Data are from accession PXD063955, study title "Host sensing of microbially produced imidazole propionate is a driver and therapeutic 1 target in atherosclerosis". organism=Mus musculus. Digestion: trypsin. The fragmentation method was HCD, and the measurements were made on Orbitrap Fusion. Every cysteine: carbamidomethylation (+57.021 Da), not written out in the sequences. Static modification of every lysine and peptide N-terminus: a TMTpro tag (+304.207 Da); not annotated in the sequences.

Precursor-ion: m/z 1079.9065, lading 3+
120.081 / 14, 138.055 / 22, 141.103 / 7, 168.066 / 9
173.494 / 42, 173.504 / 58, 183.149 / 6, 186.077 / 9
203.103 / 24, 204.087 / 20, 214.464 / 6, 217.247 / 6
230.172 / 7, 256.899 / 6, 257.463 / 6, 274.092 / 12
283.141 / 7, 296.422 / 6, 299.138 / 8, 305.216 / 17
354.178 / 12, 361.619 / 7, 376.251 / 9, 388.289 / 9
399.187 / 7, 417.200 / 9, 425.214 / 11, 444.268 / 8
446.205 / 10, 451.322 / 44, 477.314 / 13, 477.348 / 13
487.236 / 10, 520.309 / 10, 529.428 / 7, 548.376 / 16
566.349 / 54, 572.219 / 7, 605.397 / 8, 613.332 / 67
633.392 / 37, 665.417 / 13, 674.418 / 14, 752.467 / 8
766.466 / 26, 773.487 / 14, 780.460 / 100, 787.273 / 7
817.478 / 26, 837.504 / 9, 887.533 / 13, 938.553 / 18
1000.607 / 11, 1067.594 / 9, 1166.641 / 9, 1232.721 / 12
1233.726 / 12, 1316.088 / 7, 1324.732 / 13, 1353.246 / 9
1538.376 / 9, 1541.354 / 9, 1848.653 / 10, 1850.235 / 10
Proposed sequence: GTGLFPSNFVTTDLSTEVETATVDK
P(correct): 99%
Alternative assignments: nothing close
Mods: only the fixed ones
Molecular formula: C131[13C]14H231N29[15N]4O49
Theoretical neutral mass: 3236.6949 Da
Error: +0.8 ppm
Matched intensity: 40%
Bond coverage: 11 of 24
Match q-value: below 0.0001
Precursor neutral mass: 3236.698 Da
Stretches of unproven order: G1-G3, P6-V10, T11-V18
Annotation:
* 451.322 = y1
* 566.349 = y2
* 665.417 = y3
* 766.466 = y4
* 837.504 = y5
* 938.553 = y6
* 1067.594 = y7
* 520.309 = b3
* 633.392 = b4
* 780.460 = b5
* 1324.732 = b10
* 605.397 = a4
* 752.467 = a5
* 299.138 = int PSN
* 417.200 = int VTTD
* 446.205 = int FPSN
* 120.081 = imm. F
* 305.216 = cleaved tag